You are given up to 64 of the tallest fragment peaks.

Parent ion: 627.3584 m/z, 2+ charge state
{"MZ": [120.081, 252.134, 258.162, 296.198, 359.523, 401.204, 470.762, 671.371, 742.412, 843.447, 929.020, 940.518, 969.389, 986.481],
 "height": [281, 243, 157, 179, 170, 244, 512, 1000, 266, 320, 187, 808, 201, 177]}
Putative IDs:
- ISLPTAPPATGTK (0.90)
PTMs: none
Calculated monoisotopic mass: 1252.7027 Da
Precursor mass error: -0.4 ppm
Backbone bonds with an ion: 4 of 12
Organism: Homo sapiens
Neutral mass: 1252.702 Da
Ions assigned: y7 at 671.371, y8 +A at 742.412, y9 +T at 843.447, y10 +P at 940.518, y10++ at 470.762, b3-H2O at 296.198

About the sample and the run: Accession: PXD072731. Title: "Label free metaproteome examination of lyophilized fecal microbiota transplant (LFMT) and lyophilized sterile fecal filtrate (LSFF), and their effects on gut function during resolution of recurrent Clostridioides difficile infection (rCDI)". Biological source: Homo sapiens. Cleavage enzyme: trypsin. Acquisition: HCD on Orbitrap Exploris 480.